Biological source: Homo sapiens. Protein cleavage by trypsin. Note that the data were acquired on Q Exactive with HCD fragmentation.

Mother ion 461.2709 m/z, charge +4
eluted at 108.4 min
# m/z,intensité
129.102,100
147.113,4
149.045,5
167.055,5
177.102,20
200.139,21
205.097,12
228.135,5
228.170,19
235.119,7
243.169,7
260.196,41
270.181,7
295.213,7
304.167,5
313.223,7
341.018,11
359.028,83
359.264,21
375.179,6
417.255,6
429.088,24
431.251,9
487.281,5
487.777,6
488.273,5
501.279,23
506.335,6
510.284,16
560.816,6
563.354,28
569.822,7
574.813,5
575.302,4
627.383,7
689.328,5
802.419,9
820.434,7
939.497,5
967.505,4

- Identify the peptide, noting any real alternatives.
  AKLNLSPHGTFLGFVKL (99%)

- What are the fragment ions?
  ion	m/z
y2	260.196
y3	359.264
y4	506.335
y5	563.354
b2	200.139
b3	313.223
b6	627.383
b8++	431.251
b10++	510.284
y2-NH3	243.169
b3-H2O	295.213
b10-H2O++	501.279
b11-H2O++	574.813
b11-NH3++	575.302
internal GFV	304.167

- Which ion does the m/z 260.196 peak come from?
  mz=260.196; ion=y2; description=the last 2 residues (KL), charge 1+

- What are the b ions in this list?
  b2, b3, b6, b8 and b10.

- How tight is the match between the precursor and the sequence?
  The mass error is -1.0 ppm, as the calculated m/z is 461.2714.

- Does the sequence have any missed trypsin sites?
  2, located after K2 and K16.